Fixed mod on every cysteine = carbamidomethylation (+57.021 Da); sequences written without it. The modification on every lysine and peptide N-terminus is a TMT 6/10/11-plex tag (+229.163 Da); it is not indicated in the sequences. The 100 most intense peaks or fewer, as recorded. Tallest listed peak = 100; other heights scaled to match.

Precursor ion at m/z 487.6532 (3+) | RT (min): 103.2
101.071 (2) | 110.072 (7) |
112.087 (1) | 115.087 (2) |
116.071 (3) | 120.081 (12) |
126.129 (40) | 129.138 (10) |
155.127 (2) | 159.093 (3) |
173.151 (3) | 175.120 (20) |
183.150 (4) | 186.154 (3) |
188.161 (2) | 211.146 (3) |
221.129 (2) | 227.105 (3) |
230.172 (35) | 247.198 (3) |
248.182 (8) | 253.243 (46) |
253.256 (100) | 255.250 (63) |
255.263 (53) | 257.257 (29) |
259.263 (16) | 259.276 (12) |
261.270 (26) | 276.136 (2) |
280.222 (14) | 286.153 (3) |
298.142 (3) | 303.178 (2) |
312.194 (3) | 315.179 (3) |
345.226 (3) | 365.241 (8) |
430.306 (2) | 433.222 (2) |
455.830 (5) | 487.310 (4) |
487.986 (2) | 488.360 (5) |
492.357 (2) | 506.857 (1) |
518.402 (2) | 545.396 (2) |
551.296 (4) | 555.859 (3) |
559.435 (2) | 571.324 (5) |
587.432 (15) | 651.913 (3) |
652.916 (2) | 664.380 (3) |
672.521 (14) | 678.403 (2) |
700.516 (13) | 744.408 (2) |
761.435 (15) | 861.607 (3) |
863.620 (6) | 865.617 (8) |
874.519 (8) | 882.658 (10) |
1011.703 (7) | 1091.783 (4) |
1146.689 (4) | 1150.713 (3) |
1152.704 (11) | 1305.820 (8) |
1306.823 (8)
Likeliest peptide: KLPLTFQR, confident, 99%
Modifications: only the fixed ones; Elemental formula: C63[13C]8H119N15[15N]2O15; Calculated mass: 1459.9281 Da; Matched intensity: 29%; Backbone bonds with an ion: 7 of 7; Measured neutral mass: 1459.938 Da; Order taken from the database: none
Peaks accounted for: 101.071 (Imm-Q); 112.087 (Imm-R-NH3); 120.081 (Imm-F); 126.129 (reporter ion); 129.138 (reporter ion); 175.120 (y1); 230.172 (whole tag); 286.153 (y2-NH3); 303.178 (y2); 433.222 (y3-NH3); 455.830 (b4++); 551.296 (y4); 559.435 (a1); 587.432 (b1); 664.380 (y5); 672.521 (a2); 700.516 (b2); 744.408 (y6-NH3); 761.435 (y6); 874.519 (y7); 1011.703 (b5)

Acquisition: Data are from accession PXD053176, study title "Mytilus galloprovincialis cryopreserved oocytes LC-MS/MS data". This sample is of Mytilus galloprovincialis origin. The sample: material: oocytes; multiplexed conditions: seawater control, DMSO 1.5 M, ethylene glycol 1.5 M, each cryoprotectant with flash freezing or monitored slow freezing; fraction: 8. Proteins were subjected to digestion with trypsin. Instrument = LTQ Orbitrap Elite.